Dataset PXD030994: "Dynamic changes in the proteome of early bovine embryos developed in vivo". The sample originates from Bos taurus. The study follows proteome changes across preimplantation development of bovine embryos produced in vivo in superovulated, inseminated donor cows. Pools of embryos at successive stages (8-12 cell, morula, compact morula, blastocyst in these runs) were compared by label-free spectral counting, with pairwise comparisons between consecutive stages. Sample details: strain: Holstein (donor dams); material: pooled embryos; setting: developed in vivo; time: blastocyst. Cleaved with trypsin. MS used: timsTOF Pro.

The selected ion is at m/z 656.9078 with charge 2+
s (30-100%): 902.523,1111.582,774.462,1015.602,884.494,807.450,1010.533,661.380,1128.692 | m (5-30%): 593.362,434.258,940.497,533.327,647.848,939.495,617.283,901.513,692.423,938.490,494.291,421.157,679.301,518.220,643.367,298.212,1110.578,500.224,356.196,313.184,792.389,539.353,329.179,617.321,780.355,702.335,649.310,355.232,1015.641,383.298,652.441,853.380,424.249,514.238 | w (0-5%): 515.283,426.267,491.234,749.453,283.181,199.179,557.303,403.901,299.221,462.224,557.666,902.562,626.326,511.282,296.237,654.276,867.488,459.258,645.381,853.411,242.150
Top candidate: LALIQLQVSSIK
Match probability: 99%
Theoretical neutral mass: 1311.8126 Da | Error: -8.8 ppm | Intensity explained: 41% | Backbone bonds with an ion: 7 of 11 | Protein match: Omega-amidase NIT2 (NIT2, Q2T9R6) | Species: Bos taurus | Neutral mass: 1311.801 Da | Order not shown by the fragments: L1-A2, S9-K12
Peak annotations:
* 434.258 = y4
* 533.327 = y5
* 661.380 = y6
* 774.462 = y7
* 902.523 = y8
* 1015.602 = y9
* 1128.692 = y10
* 298.212 = b3
* 539.353 = b5
* 652.441 = b6
* 643.367 = y6-H2O
* 355.232 = int LIQ
* 426.267 = int ALIQ
Another precursor seems to contribute: TVTAMDVVYALK [z=2] - y4 494.291, y5 593.362, y7 807.450, y8 938.490, y10 1110.578